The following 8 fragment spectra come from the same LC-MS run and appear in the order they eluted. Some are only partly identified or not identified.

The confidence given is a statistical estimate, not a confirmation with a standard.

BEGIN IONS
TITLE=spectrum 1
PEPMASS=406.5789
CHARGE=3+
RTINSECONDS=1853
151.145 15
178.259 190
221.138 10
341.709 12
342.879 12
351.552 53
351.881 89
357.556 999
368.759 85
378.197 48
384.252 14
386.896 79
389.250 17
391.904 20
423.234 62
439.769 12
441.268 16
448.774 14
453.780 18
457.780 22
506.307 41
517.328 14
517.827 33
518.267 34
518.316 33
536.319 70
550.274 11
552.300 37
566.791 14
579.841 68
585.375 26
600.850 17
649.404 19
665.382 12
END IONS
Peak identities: none made
Peptide: none found

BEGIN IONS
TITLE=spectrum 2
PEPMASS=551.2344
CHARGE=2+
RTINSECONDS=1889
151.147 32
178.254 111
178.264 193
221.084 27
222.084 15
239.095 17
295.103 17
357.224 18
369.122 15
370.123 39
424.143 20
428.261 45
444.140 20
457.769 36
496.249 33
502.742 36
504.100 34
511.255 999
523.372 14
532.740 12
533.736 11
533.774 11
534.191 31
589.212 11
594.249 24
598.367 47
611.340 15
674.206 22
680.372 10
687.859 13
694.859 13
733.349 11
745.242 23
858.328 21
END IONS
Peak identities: none made
Peptide: unassigned

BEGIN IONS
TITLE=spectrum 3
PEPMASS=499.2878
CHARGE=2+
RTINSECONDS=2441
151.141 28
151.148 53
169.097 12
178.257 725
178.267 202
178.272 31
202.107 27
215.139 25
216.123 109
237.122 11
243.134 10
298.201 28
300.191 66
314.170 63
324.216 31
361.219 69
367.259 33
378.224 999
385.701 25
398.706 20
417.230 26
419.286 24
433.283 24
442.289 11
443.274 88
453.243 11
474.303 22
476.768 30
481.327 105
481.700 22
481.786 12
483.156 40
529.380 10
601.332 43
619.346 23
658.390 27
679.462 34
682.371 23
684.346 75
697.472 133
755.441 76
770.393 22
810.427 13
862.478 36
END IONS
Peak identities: 215.139 -> a2; 243.134 -> b2; 361.219 -> y3; 378.224 -> y7++; 474.303 -> y4; 619.346 -> b6-H2O; 658.390 -> y6; 755.441 -> y7; 862.478 -> b8-H2O
Peptide: EIPPSISRV - strong

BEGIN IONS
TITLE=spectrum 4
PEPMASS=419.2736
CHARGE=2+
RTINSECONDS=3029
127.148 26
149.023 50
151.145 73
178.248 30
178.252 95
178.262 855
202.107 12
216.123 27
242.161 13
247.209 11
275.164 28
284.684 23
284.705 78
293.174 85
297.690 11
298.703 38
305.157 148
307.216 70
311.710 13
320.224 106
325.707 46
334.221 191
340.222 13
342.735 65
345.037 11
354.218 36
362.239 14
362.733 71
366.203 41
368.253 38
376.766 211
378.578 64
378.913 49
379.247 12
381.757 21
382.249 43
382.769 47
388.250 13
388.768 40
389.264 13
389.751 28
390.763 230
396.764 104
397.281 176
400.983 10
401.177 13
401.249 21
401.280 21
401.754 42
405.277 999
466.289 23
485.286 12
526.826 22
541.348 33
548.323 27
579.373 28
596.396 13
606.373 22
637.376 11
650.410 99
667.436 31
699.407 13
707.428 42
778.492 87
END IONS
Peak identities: none made
Peptide: none found

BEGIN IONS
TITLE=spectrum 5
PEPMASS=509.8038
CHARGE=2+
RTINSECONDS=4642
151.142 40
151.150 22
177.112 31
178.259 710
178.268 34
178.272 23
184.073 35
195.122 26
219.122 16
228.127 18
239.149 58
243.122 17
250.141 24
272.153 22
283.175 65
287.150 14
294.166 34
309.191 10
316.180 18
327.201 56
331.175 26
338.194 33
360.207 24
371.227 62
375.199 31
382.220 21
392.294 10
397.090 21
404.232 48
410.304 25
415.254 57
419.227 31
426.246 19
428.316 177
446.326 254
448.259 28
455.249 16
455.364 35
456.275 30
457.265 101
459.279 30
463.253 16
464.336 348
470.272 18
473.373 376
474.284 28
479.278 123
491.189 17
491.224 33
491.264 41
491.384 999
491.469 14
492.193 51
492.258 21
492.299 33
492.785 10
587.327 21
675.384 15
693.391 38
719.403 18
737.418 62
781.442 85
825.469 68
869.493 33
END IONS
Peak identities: none made
Peptide: no peptide assigned

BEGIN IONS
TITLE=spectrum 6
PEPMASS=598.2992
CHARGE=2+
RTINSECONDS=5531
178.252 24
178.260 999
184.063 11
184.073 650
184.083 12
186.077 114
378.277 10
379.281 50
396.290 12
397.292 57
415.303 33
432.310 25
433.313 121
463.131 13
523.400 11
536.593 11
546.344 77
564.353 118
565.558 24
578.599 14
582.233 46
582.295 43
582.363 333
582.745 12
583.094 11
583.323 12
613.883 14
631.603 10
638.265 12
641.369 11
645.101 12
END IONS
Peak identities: none made
Peptide: unknown

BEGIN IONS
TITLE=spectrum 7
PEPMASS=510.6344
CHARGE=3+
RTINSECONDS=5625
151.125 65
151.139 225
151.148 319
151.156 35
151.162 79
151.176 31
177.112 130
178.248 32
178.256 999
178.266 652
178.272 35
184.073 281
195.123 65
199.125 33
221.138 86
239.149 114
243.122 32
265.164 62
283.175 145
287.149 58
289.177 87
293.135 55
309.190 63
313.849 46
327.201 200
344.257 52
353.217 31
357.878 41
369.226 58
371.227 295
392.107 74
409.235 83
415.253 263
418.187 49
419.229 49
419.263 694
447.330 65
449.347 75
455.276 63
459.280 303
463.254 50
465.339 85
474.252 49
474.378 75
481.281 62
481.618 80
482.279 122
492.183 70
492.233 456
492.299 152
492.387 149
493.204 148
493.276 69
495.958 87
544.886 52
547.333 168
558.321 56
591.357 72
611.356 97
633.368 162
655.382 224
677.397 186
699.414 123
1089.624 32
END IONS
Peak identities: none made
Peptide: not identified

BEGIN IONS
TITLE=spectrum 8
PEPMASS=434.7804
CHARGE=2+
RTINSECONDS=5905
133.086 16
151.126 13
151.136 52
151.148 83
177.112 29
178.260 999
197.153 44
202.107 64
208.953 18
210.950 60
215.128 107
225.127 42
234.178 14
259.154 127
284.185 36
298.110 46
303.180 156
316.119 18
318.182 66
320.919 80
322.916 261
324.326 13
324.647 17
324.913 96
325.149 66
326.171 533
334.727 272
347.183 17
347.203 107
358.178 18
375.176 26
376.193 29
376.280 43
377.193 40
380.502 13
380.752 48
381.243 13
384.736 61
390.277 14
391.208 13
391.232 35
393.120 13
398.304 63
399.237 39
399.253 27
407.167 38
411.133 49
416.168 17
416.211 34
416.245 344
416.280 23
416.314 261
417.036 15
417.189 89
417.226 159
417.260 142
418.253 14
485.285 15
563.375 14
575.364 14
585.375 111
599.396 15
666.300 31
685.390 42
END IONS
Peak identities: none made
Peptide: no peptide assigned

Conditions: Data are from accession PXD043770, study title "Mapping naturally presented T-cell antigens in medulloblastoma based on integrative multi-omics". Species of origin: Homo sapiens. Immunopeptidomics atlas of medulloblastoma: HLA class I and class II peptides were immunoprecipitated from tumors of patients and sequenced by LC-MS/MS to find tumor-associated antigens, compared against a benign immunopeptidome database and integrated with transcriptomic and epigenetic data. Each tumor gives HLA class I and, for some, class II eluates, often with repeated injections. Sample details: material: brain tumor tissue; clinical group: medulloblastoma; extract: HLA class I immunoprecipitation (W6/32). The peptides went into the measurement without being digested by a protease. The spectra come from Orbitrap Fusion Lumos, and fragmentation was by CID.